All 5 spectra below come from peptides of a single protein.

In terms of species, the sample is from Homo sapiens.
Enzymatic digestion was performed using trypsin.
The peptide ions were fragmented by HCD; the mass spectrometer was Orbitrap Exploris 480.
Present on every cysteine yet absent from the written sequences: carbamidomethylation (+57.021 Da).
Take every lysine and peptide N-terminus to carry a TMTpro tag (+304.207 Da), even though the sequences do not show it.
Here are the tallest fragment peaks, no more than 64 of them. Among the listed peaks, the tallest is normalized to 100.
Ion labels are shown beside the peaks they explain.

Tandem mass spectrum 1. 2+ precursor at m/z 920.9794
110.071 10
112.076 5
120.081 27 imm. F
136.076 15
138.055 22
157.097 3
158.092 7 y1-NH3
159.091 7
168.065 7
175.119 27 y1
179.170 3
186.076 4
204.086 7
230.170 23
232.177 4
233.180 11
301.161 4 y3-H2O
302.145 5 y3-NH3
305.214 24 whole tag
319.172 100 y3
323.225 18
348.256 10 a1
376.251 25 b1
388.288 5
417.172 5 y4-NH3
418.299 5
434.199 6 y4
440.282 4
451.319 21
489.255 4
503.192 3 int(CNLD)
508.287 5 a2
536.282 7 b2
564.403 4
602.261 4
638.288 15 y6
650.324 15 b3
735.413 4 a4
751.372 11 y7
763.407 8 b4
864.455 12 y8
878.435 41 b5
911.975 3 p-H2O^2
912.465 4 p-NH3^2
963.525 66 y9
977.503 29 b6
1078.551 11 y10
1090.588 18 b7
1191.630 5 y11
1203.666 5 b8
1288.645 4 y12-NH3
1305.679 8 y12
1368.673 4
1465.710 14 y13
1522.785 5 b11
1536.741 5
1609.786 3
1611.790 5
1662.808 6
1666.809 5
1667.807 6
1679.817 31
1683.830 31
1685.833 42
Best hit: ACNLDVILGFDGSR (confidence 0.99)

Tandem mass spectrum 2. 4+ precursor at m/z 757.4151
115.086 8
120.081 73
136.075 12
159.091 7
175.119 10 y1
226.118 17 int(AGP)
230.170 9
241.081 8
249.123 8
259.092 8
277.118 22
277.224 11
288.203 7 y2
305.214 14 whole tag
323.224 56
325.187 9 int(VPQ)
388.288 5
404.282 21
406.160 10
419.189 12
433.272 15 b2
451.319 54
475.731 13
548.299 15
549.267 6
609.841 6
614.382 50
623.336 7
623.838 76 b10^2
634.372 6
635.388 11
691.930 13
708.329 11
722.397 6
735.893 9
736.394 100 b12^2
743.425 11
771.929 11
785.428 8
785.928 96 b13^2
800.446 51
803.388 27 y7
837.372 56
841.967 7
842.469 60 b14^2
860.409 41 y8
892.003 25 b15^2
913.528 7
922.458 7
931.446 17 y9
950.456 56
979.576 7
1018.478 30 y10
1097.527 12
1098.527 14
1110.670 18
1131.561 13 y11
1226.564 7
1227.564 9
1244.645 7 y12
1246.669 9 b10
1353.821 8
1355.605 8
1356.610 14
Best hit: AGGSRVEEGVPQVLVLISAGPSSDEIR (confidence 0.99)

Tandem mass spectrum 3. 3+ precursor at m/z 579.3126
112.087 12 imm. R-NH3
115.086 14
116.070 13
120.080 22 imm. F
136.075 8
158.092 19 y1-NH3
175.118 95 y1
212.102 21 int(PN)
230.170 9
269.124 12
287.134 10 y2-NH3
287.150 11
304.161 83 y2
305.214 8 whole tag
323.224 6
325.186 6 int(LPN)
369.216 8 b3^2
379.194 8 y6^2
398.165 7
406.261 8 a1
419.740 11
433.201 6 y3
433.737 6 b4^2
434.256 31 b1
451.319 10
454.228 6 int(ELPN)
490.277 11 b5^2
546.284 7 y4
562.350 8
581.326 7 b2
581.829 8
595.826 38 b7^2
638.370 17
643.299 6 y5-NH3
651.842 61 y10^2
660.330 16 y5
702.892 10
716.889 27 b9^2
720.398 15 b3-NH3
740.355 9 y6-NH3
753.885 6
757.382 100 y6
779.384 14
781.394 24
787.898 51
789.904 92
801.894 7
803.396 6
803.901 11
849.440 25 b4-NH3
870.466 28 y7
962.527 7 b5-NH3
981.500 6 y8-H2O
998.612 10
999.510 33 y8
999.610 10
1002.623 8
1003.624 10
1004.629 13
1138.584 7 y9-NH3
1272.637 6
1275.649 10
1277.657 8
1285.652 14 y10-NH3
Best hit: EFRELPNIEER (confidence 0.99)

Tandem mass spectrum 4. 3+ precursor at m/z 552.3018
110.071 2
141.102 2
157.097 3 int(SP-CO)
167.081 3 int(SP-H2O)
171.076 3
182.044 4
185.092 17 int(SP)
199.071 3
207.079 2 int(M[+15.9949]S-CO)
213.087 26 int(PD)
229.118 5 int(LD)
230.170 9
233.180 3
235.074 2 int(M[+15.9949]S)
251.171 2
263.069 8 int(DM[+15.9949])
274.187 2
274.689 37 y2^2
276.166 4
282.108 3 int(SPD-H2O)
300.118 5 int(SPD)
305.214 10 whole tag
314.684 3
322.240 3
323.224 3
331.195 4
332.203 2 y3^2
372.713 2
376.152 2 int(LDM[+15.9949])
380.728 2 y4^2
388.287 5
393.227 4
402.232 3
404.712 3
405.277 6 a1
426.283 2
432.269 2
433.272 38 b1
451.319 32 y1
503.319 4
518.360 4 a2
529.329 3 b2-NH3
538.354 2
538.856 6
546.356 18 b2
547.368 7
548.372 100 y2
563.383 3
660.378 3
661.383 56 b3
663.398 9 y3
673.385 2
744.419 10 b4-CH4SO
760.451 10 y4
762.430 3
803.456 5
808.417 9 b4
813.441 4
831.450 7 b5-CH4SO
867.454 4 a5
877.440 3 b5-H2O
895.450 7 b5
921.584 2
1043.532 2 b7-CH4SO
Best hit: QLDM[+15.9949]SPDPK (confidence 0.99)

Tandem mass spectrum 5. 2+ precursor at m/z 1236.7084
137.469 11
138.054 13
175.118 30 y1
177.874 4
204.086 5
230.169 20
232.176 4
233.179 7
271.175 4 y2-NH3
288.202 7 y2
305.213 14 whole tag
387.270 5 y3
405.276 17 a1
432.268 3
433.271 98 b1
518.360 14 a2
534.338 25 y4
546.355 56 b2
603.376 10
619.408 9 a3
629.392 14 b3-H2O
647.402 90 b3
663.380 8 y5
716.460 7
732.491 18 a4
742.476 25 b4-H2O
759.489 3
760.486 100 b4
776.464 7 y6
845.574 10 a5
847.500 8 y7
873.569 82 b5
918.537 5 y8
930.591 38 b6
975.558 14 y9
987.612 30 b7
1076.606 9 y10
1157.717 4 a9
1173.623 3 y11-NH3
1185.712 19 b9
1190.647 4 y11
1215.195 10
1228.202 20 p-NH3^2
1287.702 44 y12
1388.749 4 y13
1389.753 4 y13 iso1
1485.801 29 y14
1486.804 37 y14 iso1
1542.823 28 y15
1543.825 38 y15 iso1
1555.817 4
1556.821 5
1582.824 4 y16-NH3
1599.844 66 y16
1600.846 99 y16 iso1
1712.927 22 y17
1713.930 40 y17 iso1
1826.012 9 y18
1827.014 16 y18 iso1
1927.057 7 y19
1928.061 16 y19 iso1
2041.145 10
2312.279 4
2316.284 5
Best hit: QLTLLGGPTPNTGAALEFVLR (confidence 0.99)

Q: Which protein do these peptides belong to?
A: Collagen alpha-3(VI) chain (COL6A3, P12111).